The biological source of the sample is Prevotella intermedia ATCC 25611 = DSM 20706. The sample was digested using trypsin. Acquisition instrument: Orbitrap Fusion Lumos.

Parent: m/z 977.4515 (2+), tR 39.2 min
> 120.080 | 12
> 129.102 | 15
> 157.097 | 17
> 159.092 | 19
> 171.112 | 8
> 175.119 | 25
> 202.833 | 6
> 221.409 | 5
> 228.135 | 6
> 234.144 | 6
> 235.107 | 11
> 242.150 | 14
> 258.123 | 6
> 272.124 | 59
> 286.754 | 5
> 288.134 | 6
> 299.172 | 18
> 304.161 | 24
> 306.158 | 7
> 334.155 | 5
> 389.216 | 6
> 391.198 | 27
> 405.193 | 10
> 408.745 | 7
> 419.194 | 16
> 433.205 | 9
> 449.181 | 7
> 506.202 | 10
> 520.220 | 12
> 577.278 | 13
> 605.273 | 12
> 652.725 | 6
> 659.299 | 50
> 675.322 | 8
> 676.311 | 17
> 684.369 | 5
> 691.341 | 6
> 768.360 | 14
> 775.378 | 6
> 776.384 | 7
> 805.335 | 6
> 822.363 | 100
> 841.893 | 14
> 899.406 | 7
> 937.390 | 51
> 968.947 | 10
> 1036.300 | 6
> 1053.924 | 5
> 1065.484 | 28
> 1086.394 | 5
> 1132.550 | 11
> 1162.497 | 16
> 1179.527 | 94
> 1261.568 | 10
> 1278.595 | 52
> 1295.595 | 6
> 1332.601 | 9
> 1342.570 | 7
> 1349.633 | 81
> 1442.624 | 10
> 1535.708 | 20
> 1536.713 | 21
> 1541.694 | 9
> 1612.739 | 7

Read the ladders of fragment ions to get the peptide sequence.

The precursor has m/z 977.4515 and charge 2+, which gives a neutral mass of 1952.888 Da.

y series, reading in from the C-terminus, initial value water plus a proton (19.018):
y1 175.119: +156.101 = R
y2 304.161: +129.042 = E
y3 433.205: +129.044 = E
y5 659.299: +226.094 = a gap that could be E + P
y6 822.363: +163.064 = Y
y7 937.390: +115.027 = D
y8 1065.484: +128.094 = K
y9 1179.527: +114.043 = N
y10 1278.595: +99.068 = V
y11 1349.633: +71.038 = A
y12 1535.708: +186.075 = W
Step from the last y ion to MH+: 418.19 = a gap of unknown composition

b series read N-terminus first; origin at a proton (1.007):
b? 157.097: +156.090 = a gap that could be R, or G + V
b? 272.124: +115.027 = D
b? 419.194: +147.070 = F
b? 605.273: +186.079 = W
b? 676.311: +71.038 = A
b? 775.378: +99.067 = V
b? 1132.550: +357.172 = a gap of unknown composition
b? 1295.595: +163.045 = Y

What the steps support is {156.090}DFWAVNKDY{226.094}EER; they leave the rest open.

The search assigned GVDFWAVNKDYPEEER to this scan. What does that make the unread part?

156.090 = GV (calculated 156.090)
226.094 = PE (calculated 226.095)
Total: 1952.890 Da calculated, 1952.888 Da from the precursor.

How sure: 99%
Assignments: 120.08 -> immonium F | 129.10 -> a2+ | 157.10 -> b2+ | 159.09 -> immonium W | 171.11 -> AV internal | 175.12 -> y1+ | 258.12 -> WA internal | 272.12 -> b3+ | 304.16 -> y2+ | 306.16 -> FW-CO internal | 334.16 -> FW internal | 391.20 -> a4+ | 405.19 -> FWA internal | 419.19 -> b4+ | 433.21 -> y3+ | 449.18 -> DFW internal | 520.22 -> DFWA internal | 577.28 -> a5+ | 605.27 -> b5+ | 659.30 -> y5+ | 675.32 -> y11++ | 676.31 -> b6+ | 768.36 -> y12++ | 775.38 -> b7+ | 805.34 -> y6-NH3+ | 822.36 -> y6+ | 841.89 -> y13++ | 899.41 -> y14++ | 937.39 -> y7+ | 968.95 -> p-NH3++ | 1065.48 -> y8+ | 1132.55 -> b10+ | 1162.50 -> y9-NH3+ | 1179.53 -> y9+ | 1261.57 -> y10-NH3+ | 1278.60 -> y10+ | 1295.60 -> b11+ | 1332.60 -> y11-NH3+ | 1349.63 -> y11+ | 1535.71 -> y12+ | 1536.71 -> y12+ 13C